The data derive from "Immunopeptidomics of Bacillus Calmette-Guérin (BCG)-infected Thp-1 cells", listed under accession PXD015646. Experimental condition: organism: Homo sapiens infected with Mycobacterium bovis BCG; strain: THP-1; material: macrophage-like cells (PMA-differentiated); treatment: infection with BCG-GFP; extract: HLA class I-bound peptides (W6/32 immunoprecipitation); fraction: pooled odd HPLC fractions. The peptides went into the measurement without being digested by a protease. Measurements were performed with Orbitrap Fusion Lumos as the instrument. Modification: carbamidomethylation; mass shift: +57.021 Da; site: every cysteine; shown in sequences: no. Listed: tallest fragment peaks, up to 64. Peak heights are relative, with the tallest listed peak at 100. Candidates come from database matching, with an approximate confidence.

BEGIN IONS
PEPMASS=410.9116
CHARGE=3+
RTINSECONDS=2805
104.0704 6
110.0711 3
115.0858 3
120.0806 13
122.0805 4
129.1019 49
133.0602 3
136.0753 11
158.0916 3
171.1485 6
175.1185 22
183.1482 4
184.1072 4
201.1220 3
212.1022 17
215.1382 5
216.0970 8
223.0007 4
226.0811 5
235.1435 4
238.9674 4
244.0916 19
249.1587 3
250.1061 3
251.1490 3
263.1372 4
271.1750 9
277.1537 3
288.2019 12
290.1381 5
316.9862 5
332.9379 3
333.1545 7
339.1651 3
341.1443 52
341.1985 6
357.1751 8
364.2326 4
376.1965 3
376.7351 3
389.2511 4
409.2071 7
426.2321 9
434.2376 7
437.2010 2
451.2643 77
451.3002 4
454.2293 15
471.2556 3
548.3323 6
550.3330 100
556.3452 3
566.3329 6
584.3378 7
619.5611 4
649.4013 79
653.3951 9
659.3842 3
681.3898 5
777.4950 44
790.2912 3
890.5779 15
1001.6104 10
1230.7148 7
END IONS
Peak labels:
175.1185 y1
288.2019 y2
451.2643 y3
550.3330 y4
649.4013 y5
777.4950 y6
389.2511 y6^2+
890.5779 y7
212.1022 b2
341.1443 b3
454.2293 b4
681.3898 b6
341.1985 b6^2+
158.0916 y1-NH3
271.1750 y2-NH3
434.2376 y3-NH3
1001.6104 y8-H2O
437.2010 b4-NH3
184.1072 a2
426.2321 a4
653.3951 a6
1230.7148 precursor
216.0970 internal-NE-CO
226.0811 internal-NE-H2O
235.1435 internal-VY-CO
244.0916 internal-NE
249.1587 internal-YL-CO
263.1372 internal-VY
277.1537 internal-YL
339.1651 internal-NEI-H2O
357.1751 internal-NEI
136.0753 Y immonium
Suggested sequence: PNEIKVVYLR
Match confidence: confident, 99%
Modified residues: none
Calculated monoisotopic mass: 1229.7132 Da
Precursor mass error: -0.2 ppm
Bonds covered: 8 of 9
Protein: Large ribosomal subunit protein uL11 (RPL12, P30050)
Position in protein: 7-16
Precursor neutral mass: 1229.713 Da
Residues whose order the peaks leave open: P1-N2